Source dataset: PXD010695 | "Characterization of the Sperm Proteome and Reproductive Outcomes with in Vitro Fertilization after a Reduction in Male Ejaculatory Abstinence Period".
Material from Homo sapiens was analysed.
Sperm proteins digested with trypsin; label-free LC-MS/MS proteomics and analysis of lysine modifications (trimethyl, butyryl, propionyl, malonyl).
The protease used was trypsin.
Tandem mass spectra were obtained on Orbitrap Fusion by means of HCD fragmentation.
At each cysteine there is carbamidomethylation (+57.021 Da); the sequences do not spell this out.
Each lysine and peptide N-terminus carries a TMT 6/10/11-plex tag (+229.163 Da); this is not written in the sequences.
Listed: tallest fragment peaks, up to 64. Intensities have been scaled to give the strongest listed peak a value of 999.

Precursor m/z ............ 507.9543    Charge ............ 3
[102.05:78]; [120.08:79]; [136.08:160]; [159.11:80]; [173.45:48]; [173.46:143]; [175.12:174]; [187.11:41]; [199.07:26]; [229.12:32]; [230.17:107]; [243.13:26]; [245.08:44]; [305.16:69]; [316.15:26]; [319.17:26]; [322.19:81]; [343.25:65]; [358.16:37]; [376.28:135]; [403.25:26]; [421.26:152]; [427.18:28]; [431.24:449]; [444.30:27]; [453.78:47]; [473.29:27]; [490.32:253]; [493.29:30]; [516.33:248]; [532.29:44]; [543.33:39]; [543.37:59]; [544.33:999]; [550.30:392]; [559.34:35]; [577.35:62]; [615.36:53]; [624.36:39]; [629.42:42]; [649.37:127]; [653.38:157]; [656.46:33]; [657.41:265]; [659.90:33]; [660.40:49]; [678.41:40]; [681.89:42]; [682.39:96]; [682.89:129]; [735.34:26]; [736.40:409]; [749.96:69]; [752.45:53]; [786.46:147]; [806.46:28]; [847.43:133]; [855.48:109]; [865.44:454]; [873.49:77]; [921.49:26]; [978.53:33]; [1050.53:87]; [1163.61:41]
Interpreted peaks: y1 +R 175.12; y2 +F 322.19; y3 +V 421.26; y4 +E 550.30; y5 +V 649.37; y6 +S 736.40; y7 +E 865.44; y8 +L 978.53; b2 +SN 431.24; b3 +L 544.33; b4 +L 657.41; b5 +E 786.46; b6 +S 873.49; y2-NH3 305.16; y4-H2O 532.29; y7-H2O 847.43; b6-H2O 855.48; a2 403.25; a3 516.33; a4 629.42; int SV-CO 159.11; int SV 187.11; int VE 229.12; int LE 243.13; int ESV 316.15; imm. E 102.05; imm. F 120.08; whole tag 230.17
First choice: SNLLESVEVFR
ID confidence: 0.99
Mass error: +0.6 ppm
Share of listed intensity explained: 68%
Protein: Dynein axonemal heavy chain 8 (DNAH8, Q96JB1)
Organism: Homo sapiens